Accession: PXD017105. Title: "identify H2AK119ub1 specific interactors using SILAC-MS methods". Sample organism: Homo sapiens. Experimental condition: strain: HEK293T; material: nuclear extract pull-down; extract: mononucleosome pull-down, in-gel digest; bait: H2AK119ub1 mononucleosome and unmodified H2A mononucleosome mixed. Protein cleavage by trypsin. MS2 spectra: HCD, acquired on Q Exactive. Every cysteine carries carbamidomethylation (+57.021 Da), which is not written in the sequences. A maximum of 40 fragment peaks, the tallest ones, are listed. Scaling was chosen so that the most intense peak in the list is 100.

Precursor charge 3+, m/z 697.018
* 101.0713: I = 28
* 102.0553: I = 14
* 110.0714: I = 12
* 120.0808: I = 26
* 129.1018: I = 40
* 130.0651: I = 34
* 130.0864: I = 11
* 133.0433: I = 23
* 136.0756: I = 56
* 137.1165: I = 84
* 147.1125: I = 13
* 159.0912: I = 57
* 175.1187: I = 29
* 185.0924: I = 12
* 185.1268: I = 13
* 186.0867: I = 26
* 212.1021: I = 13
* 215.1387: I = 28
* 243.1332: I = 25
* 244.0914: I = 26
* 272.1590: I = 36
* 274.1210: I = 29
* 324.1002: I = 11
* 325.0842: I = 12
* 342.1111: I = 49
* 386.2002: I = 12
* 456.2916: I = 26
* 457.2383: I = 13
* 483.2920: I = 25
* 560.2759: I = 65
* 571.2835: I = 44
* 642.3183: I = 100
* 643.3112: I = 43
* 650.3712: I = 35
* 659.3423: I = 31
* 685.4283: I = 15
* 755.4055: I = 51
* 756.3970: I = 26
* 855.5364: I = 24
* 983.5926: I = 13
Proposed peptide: K[Label:13C(6)15N(2)]VWLDPNETNEIANANSR[Label:13C(6)15N(4)] (confidence 90%)
Formula: C76[13C]12H139N21[15N]6O31 | Intensity explained: 31% | Organism: Homo sapiens | Order not fixed by the main ion series: K1-D5, P6-E11
Marked peaks:
Imm-E	102.0553
Imm-W	159.0912
y3-NH3^2+	185.0924
y1	185.1268
y2	272.1590
y3	386.2002
y4	457.2383
y5	571.2835
y6	642.3183
b5	650.3712
y7	755.4055